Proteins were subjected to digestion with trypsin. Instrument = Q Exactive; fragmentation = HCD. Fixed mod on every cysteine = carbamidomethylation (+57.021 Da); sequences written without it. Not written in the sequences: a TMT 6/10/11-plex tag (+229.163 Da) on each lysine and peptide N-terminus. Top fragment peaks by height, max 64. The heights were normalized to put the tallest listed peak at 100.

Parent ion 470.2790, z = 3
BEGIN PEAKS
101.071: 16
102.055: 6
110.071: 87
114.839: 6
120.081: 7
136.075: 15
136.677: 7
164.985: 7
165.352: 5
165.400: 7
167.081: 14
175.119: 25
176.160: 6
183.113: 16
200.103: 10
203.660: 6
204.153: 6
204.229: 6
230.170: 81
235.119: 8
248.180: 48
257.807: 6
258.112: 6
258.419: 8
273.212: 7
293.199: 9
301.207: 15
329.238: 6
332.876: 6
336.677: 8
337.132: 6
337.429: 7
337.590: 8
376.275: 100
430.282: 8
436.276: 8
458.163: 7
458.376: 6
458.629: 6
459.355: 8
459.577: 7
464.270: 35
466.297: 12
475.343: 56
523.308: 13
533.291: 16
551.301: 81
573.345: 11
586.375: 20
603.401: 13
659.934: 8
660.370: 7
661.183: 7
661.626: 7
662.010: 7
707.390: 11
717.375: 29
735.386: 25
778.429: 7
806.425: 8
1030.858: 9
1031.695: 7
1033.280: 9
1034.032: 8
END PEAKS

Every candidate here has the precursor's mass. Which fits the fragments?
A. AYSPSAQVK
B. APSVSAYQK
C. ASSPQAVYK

AYSPSAQVK, choice A.

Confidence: 99%
Interpreted peaks:
* 376.275 = y1
* 230.170 = intact tag
* 551.301 = b3
* 475.343 = y2
* 464.270 = b2
* 717.375 = b5-H2O
* 735.386 = b5
* 586.375 = y3-NH3
* 533.291 = b3-H2O
* 101.071 = immonium Q
* 136.075 = immonium Y
* 301.207 = b1
* 523.308 = a3
* 603.401 = y3
* 707.390 = a5
* 200.103 = internal-AQ
* 436.276 = a2
* 806.425 = b6
* 273.212 = a1
* 778.429 = a6